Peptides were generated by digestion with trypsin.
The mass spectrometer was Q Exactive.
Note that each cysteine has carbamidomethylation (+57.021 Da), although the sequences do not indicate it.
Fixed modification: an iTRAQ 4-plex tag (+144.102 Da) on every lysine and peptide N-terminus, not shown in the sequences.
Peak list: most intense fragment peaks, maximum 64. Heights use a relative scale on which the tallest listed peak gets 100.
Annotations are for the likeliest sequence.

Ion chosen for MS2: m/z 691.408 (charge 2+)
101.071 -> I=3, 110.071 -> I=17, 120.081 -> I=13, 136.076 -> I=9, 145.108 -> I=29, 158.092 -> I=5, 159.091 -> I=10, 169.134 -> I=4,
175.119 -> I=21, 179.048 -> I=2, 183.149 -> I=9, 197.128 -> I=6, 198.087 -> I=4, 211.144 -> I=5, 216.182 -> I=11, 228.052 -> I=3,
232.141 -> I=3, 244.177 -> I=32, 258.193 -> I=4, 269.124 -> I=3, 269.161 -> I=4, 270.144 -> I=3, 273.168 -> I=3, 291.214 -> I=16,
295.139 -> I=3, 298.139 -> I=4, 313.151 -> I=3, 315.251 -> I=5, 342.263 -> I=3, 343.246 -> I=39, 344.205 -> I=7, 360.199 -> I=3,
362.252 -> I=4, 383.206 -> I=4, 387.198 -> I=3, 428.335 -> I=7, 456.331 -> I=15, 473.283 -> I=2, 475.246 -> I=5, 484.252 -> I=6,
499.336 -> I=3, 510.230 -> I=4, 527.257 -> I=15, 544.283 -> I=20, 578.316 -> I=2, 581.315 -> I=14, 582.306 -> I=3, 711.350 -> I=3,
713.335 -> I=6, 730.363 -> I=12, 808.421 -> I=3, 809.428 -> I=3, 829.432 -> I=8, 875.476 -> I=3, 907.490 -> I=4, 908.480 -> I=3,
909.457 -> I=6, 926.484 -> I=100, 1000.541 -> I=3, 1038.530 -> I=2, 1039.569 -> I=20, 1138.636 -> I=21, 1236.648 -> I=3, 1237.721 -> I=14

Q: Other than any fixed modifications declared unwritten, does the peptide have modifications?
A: None.

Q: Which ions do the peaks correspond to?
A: 101.071: imm Q, 145.108: tag ion, 158.092: y1-NH3, 159.091: imm W, 169.134: int. PV-CO, 175.119: y1, 183.149: int. LP-CO, 197.128: int. PV, 211.144: int. LP, 216.182: a1, 232.141: y2, 244.177: b1, 295.139: int. PSQ-H2O, 313.151: int. PSQ, 315.251: a2, 343.246: b2, 360.199: y3, 383.206: int. PVW, 428.335: a3, 456.331: b3, 527.257: y5-NH3, 544.283: y5, 713.335: y6-NH3, 730.363: y6, 829.432: y7, 908.480: y8-H2O, 909.457: y8-NH3, 926.484: y8, 1039.569: y9, 1138.636: y10

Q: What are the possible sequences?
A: {"VVLPVWPSQGR": "99%"}

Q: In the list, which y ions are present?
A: y1, y2, y3, y5, y6, y7, y8, y9 and y10.

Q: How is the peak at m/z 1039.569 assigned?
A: m/z 1039.569 is assigned as y9, that is, the last 9 residues (LPVWPSQGR), charge 1+.

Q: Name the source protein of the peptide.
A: Zonadhesin (Zan, O88799), residues 1755 to 1765; number of other genes with the same peptide: 1.

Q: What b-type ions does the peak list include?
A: b1, b2 and b3.